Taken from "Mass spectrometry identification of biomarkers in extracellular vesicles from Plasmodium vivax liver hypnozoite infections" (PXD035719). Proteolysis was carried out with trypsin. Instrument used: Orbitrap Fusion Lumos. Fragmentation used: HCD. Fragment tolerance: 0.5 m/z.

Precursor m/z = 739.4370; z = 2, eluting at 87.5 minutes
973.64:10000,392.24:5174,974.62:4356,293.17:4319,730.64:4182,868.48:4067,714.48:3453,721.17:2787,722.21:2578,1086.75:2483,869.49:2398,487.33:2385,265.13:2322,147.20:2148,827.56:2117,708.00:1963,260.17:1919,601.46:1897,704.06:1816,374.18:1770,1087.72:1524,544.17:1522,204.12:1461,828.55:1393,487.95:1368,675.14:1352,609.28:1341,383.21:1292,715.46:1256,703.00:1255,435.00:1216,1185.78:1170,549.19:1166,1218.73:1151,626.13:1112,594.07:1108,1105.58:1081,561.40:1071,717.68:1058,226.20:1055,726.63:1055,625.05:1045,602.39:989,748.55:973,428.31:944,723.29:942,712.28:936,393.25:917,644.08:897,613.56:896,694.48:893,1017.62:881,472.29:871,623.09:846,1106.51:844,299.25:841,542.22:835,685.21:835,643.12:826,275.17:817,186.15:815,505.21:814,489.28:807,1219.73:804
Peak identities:
973.64 → y8
392.24 → b3
974.62 → y8 isotope
293.17 → b2
730.64 → p-H2O 2+
1086.75 → y9
487.33 → b4-H2O
265.13 → a2
147.20 → y1
260.17 → y2
601.46 → y5
374.18 → b3-H2O
1087.72 → y9 isotope
675.14 → y11 2+
1185.78 → y10
1218.73 → b10
1105.58 → b9
602.39 → b5
748.55 → y6
393.25 → b3 isotope
472.29 → y4
1106.51 → b9 isotope
275.17 → b2-H2O
505.21 → b4
1219.73 → b10 isotope
Ranked matches: {"EYVLPKFEVIIK": "99%"}
Elemental formula: C73H116N14O18; Calculated mass: 1476.8592 Da; Intensity explained: 51%; Bond coverage: 11 of 11; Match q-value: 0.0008; Measured neutral mass: 1476.859 Da